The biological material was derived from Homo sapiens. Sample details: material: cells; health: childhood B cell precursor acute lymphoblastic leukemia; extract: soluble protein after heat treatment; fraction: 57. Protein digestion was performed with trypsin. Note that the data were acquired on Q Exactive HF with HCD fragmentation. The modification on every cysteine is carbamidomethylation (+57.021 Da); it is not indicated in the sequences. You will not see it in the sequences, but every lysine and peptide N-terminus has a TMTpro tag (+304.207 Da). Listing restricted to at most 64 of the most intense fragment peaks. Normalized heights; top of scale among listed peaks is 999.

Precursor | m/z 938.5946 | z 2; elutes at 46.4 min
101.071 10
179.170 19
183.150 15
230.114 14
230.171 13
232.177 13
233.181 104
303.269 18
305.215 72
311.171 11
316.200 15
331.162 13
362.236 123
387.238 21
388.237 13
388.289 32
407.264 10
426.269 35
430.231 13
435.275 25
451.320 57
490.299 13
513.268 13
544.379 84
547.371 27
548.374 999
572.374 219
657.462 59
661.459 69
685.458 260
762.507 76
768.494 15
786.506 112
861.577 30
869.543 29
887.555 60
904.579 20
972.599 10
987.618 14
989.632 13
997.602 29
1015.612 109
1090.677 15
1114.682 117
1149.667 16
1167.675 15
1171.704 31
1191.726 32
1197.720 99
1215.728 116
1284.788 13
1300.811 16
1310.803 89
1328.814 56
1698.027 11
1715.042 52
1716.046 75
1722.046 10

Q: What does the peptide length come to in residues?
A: Its length is 12 residues.

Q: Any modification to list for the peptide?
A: No modifications to list.

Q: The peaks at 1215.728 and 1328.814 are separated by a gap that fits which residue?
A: A residue mass of 113.084, that of leucine or isoleucine (L/I), matches the observed gap of 113.086.

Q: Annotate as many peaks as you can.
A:
ion	m/z
y2	548.374
b4	685.458
b3	572.374
b1	362.236
b8	1114.682
b9	1215.728
b5	786.506
b7	1015.612
b9-H2O	1197.720
b10-H2O	1310.803
a3	544.379
y4	762.507
cleaved tag	305.215
y3	661.459
b6	887.555
a4	657.462
y1	451.320
b10	1328.814
y8	1191.726
y5	861.577
b7-H2O	997.602
b6-H2O	869.543
a10	1300.811
y7	1090.677
b5-H2O	768.494
int TQ	230.114
a7	987.618
y6	989.632
int TTQV	430.231
int TTQ	331.162
y6-NH3	972.599
Imm-Q	101.071

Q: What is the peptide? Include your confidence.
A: GPIITTQVTIPK [99%]

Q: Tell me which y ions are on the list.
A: y1, y2, y3, y4, y5, y6, y7 and y8.